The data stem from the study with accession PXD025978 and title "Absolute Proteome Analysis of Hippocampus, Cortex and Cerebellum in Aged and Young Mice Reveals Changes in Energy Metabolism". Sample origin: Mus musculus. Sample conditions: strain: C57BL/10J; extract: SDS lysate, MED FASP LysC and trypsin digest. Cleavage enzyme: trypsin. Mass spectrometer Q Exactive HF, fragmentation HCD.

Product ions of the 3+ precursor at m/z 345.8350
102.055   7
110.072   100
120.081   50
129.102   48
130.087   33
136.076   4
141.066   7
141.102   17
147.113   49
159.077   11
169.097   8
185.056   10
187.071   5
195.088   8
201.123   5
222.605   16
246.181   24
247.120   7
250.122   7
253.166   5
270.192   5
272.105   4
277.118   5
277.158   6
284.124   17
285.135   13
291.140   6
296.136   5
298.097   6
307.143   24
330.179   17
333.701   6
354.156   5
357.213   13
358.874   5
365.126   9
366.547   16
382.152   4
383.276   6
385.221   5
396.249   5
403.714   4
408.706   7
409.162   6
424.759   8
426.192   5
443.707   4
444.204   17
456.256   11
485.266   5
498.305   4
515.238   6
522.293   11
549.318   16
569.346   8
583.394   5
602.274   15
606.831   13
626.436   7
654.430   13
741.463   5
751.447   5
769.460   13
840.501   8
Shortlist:
#1 DNFHFEVK: confident
Chemical formula: C48H66N12O14
Theoretical neutral mass: 1034.4821 Da
Matched intensity: 44%
Bonds covered: 5 of 7
Protein: NAD(P) transhydrogenase, mitochondrial (Nnt, Q61941)
Protein positions: 404-411
Protein's organism: Mus musculus
Order not shown by the fragments: D1-N2, F5-E6
Peaks accounted for: 110.072 (imm H), 120.081 (imm F), 147.113 (y1+), 129.102 (y1-H2O+), 130.087 (y1-NH3+), 246.181 (y2+), 330.179 (y5++), 357.213 (y3-H2O+), 522.293 (y4+), 102.055 (imm E), 403.714 (y6++)